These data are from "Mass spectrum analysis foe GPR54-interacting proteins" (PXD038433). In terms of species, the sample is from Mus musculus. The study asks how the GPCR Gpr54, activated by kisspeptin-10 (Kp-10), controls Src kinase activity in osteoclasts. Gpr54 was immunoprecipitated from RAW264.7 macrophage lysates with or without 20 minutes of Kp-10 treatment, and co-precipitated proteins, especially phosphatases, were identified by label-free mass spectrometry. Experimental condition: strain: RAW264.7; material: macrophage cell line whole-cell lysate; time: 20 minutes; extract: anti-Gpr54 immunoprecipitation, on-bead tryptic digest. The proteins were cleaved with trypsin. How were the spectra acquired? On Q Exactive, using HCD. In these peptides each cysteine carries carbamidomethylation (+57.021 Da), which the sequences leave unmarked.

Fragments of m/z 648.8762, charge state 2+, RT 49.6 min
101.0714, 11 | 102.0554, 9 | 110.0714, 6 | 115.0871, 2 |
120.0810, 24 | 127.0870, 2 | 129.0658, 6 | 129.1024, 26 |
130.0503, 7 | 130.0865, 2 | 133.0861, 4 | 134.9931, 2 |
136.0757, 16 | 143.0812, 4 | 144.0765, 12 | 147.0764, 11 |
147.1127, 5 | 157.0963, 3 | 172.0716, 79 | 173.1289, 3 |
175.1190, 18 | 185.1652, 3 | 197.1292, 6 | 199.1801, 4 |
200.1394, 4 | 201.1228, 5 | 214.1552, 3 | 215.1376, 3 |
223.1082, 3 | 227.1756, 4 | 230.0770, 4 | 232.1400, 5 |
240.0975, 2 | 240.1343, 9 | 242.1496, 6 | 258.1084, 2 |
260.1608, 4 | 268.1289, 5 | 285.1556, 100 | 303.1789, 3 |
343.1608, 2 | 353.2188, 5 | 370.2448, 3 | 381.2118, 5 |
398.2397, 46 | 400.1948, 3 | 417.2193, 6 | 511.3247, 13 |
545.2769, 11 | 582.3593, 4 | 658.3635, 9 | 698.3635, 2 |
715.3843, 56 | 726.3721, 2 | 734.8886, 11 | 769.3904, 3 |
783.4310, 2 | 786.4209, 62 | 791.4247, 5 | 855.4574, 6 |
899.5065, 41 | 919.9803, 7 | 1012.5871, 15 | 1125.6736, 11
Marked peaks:
175.12,y1+ +R
232.14,y2+ +G
303.18,y3+ +A
417.22,y4+ +N
545.28,y5+ +Q
658.36,y6+ +L
715.38,y7+ +G
786.42,y8+ +A
899.51,y9+ +L
1012.59,y10+ +L
1125.67,y11+ +L
172.07,b1+ +(+43.01)-Q
285.16,b2+ +L
398.24,b3+ +L
511.32,b4+ +L
582.36,b5+ +A
400.19,y4-NH3+
698.36,y7-NH3+
769.39,y8-NH3+
268.13,b2-NH3+
381.21,b3-NH3+
144.08,a1+
370.24,a3+
129.07,AG internal
199.18,LL-CO internal
214.16,LQ-CO internal
227.18,LL internal
242.15,LQ internal
101.07,imm. Q
Rank 1: (+43.01)-QLLLAGLQNAGR
ID confidence: very likely, 90%
Close rivals: -
Mods: carbamylation on the N-terminus
Mass error: +5.3 ppm
Share of listed intensity explained: 72%